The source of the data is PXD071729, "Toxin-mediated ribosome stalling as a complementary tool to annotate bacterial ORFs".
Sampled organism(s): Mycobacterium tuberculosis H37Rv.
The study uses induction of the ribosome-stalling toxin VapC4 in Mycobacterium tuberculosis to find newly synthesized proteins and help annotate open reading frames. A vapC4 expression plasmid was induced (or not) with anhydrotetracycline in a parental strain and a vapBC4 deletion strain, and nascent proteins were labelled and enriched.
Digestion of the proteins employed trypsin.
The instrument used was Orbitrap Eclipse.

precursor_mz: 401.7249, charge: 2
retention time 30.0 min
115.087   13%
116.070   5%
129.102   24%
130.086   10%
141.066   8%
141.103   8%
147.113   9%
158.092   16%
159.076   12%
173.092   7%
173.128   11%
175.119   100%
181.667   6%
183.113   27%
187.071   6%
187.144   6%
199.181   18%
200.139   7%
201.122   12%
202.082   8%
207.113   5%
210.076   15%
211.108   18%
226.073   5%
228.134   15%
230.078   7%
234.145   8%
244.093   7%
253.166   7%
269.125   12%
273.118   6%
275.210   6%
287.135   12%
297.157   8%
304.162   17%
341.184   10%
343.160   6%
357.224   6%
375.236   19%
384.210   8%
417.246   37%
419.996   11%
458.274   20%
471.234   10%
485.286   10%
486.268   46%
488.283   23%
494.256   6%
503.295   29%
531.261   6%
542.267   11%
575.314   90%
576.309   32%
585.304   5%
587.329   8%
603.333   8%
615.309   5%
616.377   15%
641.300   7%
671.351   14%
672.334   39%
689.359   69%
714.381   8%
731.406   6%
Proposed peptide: LNSAIER - near certain
Formula: C33H59N11O12; Mass error: +1.0 ppm; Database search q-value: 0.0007; Species: Mycobacterium tuberculosis; Measured neutral mass: 801.435 Da; Order not shown by the fragments: none
Ions assigned:
141.066,int(SA-H2O)
158.092,y1-NH3
159.076,int(SA)
175.119,y1
200.139,a2
202.082,int(NS)
211.108,b2-NH3
228.134,b2
273.118,int(NSA)
287.135,y2-NH3
297.157,b3-H2O
304.162,y2
417.246,y3
488.283,y4
575.314,y5
671.351,y6-H2O
672.334,y6-NH3
689.359,y6